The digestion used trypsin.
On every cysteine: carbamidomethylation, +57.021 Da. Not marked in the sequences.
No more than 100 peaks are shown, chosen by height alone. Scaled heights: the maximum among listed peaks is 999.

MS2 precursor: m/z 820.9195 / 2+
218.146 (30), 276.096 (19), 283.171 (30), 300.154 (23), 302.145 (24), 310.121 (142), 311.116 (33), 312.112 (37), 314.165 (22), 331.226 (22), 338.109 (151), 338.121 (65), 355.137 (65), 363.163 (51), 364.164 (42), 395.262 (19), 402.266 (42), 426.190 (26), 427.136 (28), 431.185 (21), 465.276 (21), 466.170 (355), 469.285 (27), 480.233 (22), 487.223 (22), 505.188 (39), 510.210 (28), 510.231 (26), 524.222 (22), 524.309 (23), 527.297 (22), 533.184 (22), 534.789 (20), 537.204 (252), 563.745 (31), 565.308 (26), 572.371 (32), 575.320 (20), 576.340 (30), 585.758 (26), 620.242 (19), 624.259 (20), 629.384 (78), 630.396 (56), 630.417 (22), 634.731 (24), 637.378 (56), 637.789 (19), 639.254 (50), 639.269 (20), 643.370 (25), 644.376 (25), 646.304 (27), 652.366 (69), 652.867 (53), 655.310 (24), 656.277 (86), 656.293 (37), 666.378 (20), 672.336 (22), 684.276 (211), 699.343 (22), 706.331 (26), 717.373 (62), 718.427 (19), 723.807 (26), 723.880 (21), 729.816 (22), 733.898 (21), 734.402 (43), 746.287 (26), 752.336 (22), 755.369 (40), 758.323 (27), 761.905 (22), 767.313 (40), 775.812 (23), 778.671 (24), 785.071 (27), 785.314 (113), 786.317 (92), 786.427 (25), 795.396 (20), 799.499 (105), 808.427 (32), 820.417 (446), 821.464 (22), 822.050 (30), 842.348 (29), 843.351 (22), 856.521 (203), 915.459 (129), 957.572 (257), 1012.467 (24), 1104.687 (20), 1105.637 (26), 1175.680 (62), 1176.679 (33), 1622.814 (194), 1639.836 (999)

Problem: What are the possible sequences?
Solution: [Carbamyl]-MYQAFTGGLGGIALAK
How sure: 90%
Alternatives: -

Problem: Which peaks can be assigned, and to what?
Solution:
| m/z | ion |
|---|---|
| 218.146 | y2 +AK |
| 331.226 | y3 +L |
| 402.266 | y4 +A |
| 572.371 | y6 +GI |
| 629.384 | y7 +G |
| 799.499 | y9 +GL |
| 856.521 | y10 +G |
| 957.572 | y11 +T |
| 1175.680 | y13 +AF |
| 652.366 | y14^2 +Q |
| 733.898 | y15^2 +Y |
| 338.121 | b2 +[Carbamyl]-MY |
| 466.170 | b3 +Q |
| 537.204 | b4 +A |
| 684.276 | b5 +F |
| 785.314 | b6 +T |
| 842.348 | b7 +G |
| 1012.467 | b9 +GL |
| 643.370 | y14-H2O^2 |
| 767.313 | b6-H2O |
| 310.121 | a2 |
| 363.163 | int YQA |
| 510.231 | int YQAF |
| 652.867 | y14^2 13C |
| 786.317 | b6 13C |
| 843.351 | b7 13C |
| 1176.679 | y13 13C |

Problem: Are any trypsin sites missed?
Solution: Zero.